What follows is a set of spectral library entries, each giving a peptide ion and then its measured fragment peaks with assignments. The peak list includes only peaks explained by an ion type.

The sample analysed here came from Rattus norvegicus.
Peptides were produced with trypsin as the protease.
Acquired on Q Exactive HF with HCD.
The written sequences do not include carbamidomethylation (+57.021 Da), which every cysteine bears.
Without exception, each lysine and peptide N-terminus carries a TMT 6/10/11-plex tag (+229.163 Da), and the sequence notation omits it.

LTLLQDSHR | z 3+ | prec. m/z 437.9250
101.071	12 [Q immonium]
110.072	100 [H immonium]
112.087	3 [R-NH3 immonium]
158.091	4 [y1-NH3+]
175.119	29 [y1+]
200.109	3 [y3++]
230.171	26 [tag ion]
312.178	4 [y2+]
312.648	5 [y5-H2O++]
313.139	9 [y5-NH3++]
315.261	3 [a1+]
343.255	11 [b1+]
399.209	24 [y3+]
426.292	7 [b2-H2O+]
434.736	2 [y7++]
444.304	41 [b2+]
497.214	2 [y4-NH3+]
514.235	27 [y4+]
529.395	9 [a3+]
539.378	6 [b3-H2O+]
557.387	62 [b3+]
624.286	4 [y5-H2O+]
625.271	19 [y5-NH3+]
642.296	27 [y5+]
670.471	12 [b4+]
755.385	4 [y6+]
How sure: 99%

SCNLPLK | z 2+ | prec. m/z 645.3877
133.044	3 [C(cam) immonium]
230.171	100 [tag ion]
289.209	8 [a1+]
317.203	23 [b1+]
376.276	49 [y1+]
449.236	4 [a2+]
477.235	5 [b2+]
489.360	5 [y2+]
563.279	7 [a3+]
586.414	67 [y3+]
591.276	27 [b3+]
636.388	11 [parent-H2O++]
636.879	19 [parent-NH3++]
676.367	24 [a4+]
699.497	10 [y4+]
704.361	37 [b4+]
813.542	4 [y5+]
914.493	10 [b6+]
973.576	7 [y6+]
How sure: 99%